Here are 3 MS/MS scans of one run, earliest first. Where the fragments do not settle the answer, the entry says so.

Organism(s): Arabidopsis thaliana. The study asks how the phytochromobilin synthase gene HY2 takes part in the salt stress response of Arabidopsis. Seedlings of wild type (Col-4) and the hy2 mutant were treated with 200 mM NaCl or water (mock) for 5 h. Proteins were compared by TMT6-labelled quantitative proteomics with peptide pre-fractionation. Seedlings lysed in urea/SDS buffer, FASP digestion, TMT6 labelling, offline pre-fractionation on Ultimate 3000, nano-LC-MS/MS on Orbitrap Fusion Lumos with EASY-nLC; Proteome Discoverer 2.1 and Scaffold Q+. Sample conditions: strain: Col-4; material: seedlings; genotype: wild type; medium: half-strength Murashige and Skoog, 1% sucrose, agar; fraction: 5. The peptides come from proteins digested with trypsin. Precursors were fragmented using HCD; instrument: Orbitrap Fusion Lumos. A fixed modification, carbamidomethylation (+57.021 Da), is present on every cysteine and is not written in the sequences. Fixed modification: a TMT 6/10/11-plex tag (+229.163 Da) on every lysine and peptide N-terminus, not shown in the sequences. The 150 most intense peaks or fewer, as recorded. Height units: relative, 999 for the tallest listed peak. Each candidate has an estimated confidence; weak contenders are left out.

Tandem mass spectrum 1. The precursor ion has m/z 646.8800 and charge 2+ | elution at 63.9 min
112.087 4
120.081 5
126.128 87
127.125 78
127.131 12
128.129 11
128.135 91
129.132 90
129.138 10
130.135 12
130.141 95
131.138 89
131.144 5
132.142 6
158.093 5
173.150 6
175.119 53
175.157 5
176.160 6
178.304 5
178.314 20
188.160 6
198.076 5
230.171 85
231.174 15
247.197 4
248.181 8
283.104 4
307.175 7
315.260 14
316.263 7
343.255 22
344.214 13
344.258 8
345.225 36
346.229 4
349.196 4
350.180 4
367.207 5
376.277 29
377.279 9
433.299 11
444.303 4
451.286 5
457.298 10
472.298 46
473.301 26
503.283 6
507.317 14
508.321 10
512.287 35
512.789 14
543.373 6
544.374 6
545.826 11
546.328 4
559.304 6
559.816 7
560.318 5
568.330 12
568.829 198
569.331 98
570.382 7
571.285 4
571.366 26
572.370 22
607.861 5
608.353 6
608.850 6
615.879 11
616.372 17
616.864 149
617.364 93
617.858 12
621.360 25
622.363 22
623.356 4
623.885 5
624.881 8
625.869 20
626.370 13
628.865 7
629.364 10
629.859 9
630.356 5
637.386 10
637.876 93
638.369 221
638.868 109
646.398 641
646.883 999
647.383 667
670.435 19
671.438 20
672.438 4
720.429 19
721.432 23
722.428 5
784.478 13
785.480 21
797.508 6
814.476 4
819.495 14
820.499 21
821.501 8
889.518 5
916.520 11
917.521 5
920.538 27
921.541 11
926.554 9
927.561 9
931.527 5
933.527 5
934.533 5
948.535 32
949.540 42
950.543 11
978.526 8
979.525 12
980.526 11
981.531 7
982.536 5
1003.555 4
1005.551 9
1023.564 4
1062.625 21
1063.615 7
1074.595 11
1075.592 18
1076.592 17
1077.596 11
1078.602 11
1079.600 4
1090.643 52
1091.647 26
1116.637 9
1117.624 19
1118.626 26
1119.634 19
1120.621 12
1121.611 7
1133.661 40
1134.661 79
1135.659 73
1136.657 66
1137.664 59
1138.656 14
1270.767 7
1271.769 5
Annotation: 175.12 [y1], 345.23 [y3], 949.54 [y8], 344.21 [b1], 457.30 [b2], 570.38 [b3], 797.51 [b5], 948.54 [b6], 1005.55 [b7], 158.09 [y1-NH3], 931.53 [y8-H2O], 920.54 [a6], 637.88 [parent-H2O^2+], 638.37 [parent-NH3^2+], 646.88 [parent^2+], 112.09 [immonium R-NH3], 230.17 [cleaved tag], 126.13 [reporter], 127.13 [reporter], 127.13 [reporter], 128.13 [reporter], 128.14 [reporter], 129.13 [reporter], 129.14 [reporter], 130.14 [reporter], 130.14 [reporter], 131.14 [reporter], 131.14 [reporter], 132.14 [reporter 13C], 231.17 [cleaved tag 13C], 346.23 [y3 13C], 638.87 [parent-NH3^2+ 13C], 647.38 [parent^2+ 13C], 921.54 [a6 13C], 950.54 [y8 13C]
Likeliest peptide: NILLNEGIR and a sodium ion in place of a proton (+21.982 Da), position not fixed by the fragments
Conf.: 75%
Runners-up: other 25%

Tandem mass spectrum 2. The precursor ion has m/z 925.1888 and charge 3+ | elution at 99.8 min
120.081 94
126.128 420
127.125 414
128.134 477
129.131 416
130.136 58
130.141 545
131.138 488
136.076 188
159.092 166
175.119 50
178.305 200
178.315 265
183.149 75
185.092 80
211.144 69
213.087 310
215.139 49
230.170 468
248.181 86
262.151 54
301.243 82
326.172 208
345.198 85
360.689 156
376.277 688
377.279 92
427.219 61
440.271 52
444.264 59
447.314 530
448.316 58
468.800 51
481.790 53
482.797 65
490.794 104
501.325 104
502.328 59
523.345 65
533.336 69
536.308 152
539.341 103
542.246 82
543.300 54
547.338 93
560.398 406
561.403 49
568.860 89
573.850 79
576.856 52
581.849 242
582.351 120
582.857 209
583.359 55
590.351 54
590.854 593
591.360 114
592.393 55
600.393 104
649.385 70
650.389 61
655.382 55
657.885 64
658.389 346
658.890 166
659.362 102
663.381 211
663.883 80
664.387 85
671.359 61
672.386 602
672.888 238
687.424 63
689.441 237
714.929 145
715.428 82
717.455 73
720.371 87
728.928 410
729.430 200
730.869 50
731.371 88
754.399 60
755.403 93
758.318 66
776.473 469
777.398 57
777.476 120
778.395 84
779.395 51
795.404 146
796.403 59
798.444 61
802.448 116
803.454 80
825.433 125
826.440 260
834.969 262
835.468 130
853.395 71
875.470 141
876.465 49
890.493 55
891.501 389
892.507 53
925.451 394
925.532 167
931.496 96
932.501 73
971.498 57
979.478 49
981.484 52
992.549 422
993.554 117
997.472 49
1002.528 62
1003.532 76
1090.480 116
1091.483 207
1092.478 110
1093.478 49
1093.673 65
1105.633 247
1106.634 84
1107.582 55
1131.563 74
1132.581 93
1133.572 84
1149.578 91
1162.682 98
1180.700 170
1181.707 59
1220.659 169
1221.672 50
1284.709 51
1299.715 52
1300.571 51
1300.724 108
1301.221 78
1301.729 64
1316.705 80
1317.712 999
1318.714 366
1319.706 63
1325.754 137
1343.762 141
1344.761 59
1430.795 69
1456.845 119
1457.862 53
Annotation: no assignments
Likeliest peptide: no peptide assigned

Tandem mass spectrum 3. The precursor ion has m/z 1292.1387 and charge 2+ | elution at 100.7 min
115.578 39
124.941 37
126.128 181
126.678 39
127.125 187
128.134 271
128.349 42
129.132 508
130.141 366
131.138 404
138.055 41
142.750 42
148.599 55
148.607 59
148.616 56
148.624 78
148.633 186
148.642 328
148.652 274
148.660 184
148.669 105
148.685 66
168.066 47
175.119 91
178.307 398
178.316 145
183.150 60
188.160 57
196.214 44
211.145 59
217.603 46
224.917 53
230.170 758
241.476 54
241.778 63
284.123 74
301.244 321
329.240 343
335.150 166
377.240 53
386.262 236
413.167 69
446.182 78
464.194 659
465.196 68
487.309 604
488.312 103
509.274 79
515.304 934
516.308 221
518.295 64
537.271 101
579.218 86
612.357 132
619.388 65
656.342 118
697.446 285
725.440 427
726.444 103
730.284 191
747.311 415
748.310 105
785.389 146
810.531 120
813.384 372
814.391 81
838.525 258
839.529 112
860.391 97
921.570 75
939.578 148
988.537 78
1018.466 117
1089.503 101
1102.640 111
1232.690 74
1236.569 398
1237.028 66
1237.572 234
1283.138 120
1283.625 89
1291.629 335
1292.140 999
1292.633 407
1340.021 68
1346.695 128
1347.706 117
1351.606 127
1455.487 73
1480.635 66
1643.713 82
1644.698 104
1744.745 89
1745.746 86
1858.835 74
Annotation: 175.12 [y1], 335.15 [y2], 464.19 [y3], 579.22 [y4], 747.31 [y6], 860.39 [y7], 1018.47 [y9], 1089.50 [y10], 1236.57 [y11], 1351.61 [y12], 1480.64 [y13], 1643.71 [y14], 1744.75 [y15], 329.24 [b1], 386.26 [b2], 515.30 [b3], 612.36 [b4], 725.44 [b5], 838.53 [b6], 939.58 [b7], 1102.64 [b8], 1346.70 [b10], 446.18 [y3-H2O], 730.28 [y6-NH3], 921.57 [b7-H2O], 301.24 [a1], 487.31 [a3], 697.45 [a5], 810.53 [a6], 183.15 [internal PI-CO], 211.15 [internal PI], 284.12 [internal GEP], 413.17 [internal PADE], 230.17 [cleaved tag], 126.13 [reporter], 127.13 [reporter], 128.13 [reporter], 129.13 [reporter], 130.14 [reporter], 131.14 [reporter], 465.20 [y3 13C], 488.31 [a3 13C], 516.31 [b3 13C], 726.44 [b5 13C], 748.31 [y6 13C], 839.53 [b6 13C], 1237.57 [y11 13C], 1347.71 [b10 13C], 1745.75 [y15 13C]
Likeliest peptide: VGEPILTYEDFAASLPADECR isolated at M+1
Conf.: 99%
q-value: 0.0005; Stretches of unproven order: A13-S14, P16-A17